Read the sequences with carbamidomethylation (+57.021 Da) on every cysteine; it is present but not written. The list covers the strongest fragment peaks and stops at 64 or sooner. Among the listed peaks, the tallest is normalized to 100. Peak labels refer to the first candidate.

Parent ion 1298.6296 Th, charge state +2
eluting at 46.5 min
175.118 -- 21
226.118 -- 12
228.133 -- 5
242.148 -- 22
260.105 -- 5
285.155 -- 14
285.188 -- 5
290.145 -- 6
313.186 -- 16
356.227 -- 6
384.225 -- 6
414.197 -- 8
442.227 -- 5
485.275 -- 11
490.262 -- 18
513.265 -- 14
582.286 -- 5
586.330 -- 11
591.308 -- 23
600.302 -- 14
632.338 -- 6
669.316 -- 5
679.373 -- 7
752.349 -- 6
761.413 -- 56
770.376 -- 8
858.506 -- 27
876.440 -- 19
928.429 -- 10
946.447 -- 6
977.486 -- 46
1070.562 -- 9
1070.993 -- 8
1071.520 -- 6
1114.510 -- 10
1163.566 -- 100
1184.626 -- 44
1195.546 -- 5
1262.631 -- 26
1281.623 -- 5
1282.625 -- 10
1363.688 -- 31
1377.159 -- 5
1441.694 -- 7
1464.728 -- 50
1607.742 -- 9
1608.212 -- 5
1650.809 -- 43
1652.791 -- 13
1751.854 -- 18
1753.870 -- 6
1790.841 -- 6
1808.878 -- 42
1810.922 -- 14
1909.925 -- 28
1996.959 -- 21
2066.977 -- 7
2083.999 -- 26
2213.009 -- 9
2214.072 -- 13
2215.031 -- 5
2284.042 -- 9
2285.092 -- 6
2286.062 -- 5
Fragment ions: 175.118 [y(1)], 290.145 [y(2)], 490.262 [y(4)], 591.308 [y(5)], 761.413 [y(7)], 876.440 [y(8)], 977.486 [y(9)], 1163.566 [y(10)], 1262.631 [y(11)], 1363.688 [y(12)], 1464.728 [y(13)], 1650.809 [y(14)], 1751.854 [y(15)], 1808.878 [y(16)], 1909.925 [y(17)], 1996.959 [y(18)], 2083.999 [y(19)], 242.148 [b(3)], 313.186 [b(4)], 384.225 [b(5)], 513.265 [b(6)], 600.302 [b(7)], 946.447 [b(11)], 2066.977 [y(19)-NH3], 582.286 [b(7)-H2O], 669.316 [b(8)-H2O], 928.429 [b(11)-H2O], 1114.510 [b(12)-H2O], 356.227 [a(5)]
First choice: AAVAAESSTGTWTTVWTDGLTSLDR
Confidence in the match: secure
Alternative assignments: none in contention
Molecular formula: C112H174N30O41 | Calculated monoisotopic mass: 2595.2453 Da | Explained intensity: 68% | Backbone bonds with an ion: 20 of 24 | Specificity: one end was not made by the enzyme | Residues whose order the peaks leave open: A1-V3, G19-L20, S22-L23

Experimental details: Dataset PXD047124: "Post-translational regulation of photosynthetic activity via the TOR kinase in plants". The biological material was derived from Nicotiana benthamiana. Conditions of this sample: material: leaf; treatment: AZD-8055 (TOR inhibitor); dose: 10 µM. Proteins were proteolysed with trypsin. Which instrument and fragmentation? Q Exactive and HCD.